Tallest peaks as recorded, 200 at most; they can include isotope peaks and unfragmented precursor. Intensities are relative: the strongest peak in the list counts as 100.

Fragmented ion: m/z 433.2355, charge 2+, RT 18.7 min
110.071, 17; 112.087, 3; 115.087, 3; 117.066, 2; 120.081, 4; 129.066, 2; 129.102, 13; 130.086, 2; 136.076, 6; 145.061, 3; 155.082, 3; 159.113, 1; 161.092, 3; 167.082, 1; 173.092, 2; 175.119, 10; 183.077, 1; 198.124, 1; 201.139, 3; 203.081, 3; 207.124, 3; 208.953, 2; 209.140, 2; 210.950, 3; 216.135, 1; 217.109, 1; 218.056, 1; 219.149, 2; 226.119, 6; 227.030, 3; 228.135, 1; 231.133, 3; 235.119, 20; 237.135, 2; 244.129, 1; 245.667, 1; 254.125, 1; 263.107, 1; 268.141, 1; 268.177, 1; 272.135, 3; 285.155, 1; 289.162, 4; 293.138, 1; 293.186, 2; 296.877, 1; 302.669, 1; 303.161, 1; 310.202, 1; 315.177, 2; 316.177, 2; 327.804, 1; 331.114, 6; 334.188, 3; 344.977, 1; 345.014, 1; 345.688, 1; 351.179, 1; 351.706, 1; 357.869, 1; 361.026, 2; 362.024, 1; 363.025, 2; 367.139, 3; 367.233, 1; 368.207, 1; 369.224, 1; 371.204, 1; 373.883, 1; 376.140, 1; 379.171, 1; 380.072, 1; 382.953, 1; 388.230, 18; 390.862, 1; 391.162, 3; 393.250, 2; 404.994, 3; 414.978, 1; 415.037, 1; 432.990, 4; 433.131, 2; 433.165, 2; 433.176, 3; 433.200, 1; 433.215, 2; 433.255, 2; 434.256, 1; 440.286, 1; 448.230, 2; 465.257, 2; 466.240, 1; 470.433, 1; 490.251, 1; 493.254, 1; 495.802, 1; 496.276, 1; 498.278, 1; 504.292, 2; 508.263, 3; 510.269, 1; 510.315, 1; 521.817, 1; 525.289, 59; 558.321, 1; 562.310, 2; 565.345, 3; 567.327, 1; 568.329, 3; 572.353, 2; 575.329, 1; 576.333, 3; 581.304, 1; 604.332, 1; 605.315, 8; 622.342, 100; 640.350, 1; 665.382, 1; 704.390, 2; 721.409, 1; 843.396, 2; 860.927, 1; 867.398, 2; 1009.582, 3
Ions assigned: 175.12 y1 | 289.16 y2 | 388.23 y3 | 525.29 y4 | 622.34 y5 | 721.41 y6 | 145.06 b2 | 244.13 b3 | 272.14 y2-NH3 | 371.20 y3-NH3 | 508.26 y4-NH3 | 605.32 y5-NH3 | 303.16 y5-NH3^2 | 704.39 y6-NH3 | 226.12 b3-H2O | 117.07 a2 | 216.14 a3 | 207.12 internal-PH-CO | 209.14 internal-HV-CO | 235.12 internal-PH | 237.14 internal-HV | 334.19 internal-VPH | 351.18 internal-HVN | 433.26 internal-VPHV | 448.23 internal-PHVN | 110.07 imm(H) | 112.09 imm(R-NH3) | 434.26 internal-VPHV iso1
Suggested sequence: GSVPHVNR (confidence 99%)
PTMs: none
Calculated mass: 864.4566 Da
Error: -0.2 ppm
Backbone bonds with an ion: 6 of 7
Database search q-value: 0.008
Protein's organism: Homo sapiens
Precursor neutral mass: 864.456 Da
Order not fixed by the main ion series: G1-S2

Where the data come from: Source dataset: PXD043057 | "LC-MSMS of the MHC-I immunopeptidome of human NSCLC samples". Organism of origin: Homo sapiens. Recorded for this sample: material: lung tumor tissue; clinical group: non-small cell lung carcinoma; extract: MHC class I immunoprecipitation (W6/32), eluted peptides. Proteolytic digestion was not part of the sample preparation. Recorded on orbitrap.